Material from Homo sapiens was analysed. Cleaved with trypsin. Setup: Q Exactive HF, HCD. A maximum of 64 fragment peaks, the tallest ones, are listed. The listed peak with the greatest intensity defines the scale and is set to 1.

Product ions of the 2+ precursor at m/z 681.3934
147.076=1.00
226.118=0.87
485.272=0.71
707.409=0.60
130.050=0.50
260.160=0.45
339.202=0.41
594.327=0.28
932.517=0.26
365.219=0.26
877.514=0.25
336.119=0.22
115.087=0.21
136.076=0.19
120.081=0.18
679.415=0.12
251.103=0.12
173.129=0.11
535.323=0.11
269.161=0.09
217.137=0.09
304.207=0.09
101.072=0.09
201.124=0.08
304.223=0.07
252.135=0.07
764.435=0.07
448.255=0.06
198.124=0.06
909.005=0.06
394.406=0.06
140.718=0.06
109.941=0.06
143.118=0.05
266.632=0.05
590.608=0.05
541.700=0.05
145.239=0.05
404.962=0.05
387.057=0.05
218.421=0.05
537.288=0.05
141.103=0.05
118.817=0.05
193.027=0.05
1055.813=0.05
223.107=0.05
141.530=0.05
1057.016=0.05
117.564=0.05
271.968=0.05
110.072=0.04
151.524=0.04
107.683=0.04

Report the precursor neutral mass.
1360.772 Da; that is (m/z − 1.00728) times 2.

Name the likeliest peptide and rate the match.
VAPPGLTQIPQIQ
Est. probability: 0.99

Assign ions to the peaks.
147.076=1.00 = y1
226.118=0.87 = none
485.272=0.71 = y4
707.409=0.60 = none
130.050=0.50 = y1-17
260.160=0.45 = y2
339.202=0.41 = int. QIP
594.327=0.28 = int. PPGLTQ
932.517=0.26 = none
365.219=0.26 = b4
877.514=0.25 = b9
336.119=0.22 = none
115.087=0.21 = none
136.076=0.19 = none
120.081=0.18 = none
679.415=0.12 = none
251.103=0.12 = none
173.129=0.11 = none
535.323=0.11 = b6
269.161=0.09 = none
217.137=0.09 = none
304.207=0.09 = none
101.072=0.09 = imm Q
201.124=0.08 = none
304.223=0.07 = none
252.135=0.07 = int. PPG
764.435=0.07 = b8
448.255=0.06 = none
198.124=0.06 = none
909.005=0.06 = none
394.406=0.06 = none
140.718=0.06 = none
109.941=0.06 = none
143.118=0.05 = a2
266.632=0.05 = none
590.608=0.05 = none
541.700=0.05 = none
145.239=0.05 = none
404.962=0.05 = none
387.057=0.05 = none
218.421=0.05 = none
537.288=0.05 = none
141.103=0.05 = none
118.817=0.05 = none
193.027=0.05 = none
1055.813=0.05 = none
223.107=0.05 = none
141.530=0.05 = none
1057.016=0.05 = none
117.564=0.05 = none
271.968=0.05 = none
110.072=0.04 = none
151.524=0.04 = none
107.683=0.04 = none

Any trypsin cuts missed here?
There are none.

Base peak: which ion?
mz=147.076; ion=y1; description=the last residue (Q), charge 1+

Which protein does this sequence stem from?
Sodium/potassium-transporting ATPase subunit beta-1 (ATP1B1, P05026), residues 72 to 84.

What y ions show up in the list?
y1, y2 and y4.